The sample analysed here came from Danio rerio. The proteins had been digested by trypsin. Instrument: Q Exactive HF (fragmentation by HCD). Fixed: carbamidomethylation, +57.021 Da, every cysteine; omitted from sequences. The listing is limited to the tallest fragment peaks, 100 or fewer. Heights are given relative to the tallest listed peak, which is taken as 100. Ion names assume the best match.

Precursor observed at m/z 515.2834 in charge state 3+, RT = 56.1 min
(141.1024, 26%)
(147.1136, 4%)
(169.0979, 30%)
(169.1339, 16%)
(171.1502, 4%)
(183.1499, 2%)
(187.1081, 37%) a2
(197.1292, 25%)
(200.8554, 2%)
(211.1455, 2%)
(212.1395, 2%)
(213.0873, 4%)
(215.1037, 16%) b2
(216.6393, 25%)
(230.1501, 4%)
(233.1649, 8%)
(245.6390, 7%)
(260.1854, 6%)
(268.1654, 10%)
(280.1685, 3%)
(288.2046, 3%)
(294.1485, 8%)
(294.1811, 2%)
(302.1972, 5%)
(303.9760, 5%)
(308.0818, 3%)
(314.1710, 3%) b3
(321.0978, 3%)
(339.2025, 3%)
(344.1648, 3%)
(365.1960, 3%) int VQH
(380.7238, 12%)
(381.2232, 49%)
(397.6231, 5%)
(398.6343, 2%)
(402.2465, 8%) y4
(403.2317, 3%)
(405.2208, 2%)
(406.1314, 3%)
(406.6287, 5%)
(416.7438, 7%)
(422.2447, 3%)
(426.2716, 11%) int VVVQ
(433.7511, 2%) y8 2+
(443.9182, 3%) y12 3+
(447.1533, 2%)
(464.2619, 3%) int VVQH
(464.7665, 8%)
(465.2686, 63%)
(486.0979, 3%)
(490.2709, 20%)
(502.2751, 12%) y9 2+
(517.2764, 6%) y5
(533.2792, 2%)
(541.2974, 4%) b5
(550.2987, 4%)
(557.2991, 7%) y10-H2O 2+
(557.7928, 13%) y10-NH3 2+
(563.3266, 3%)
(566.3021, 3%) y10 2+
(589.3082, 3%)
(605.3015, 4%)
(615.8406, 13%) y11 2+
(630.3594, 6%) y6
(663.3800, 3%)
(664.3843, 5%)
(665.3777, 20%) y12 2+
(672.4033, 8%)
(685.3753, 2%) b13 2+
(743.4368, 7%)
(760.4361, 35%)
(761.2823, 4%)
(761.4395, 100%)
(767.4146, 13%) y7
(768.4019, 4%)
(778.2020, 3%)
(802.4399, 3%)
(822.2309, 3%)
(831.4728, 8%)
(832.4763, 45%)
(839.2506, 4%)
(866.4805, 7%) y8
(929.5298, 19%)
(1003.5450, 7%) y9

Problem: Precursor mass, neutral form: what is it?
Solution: The neutral mass is 1542.828 Da, from (m/z − 1.00728) × 3.

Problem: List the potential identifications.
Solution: DVVVQHVHIDGLGR - high
Looks chimeric with: VPAPLQQFK, charge 2, m/z 514.30; its peaks: y1 147.1136, b2 197.1292, b3 268.1654, y2 294.1811, y4 550.2987, y5 663.3800, y6 760.4361, y7 831.4728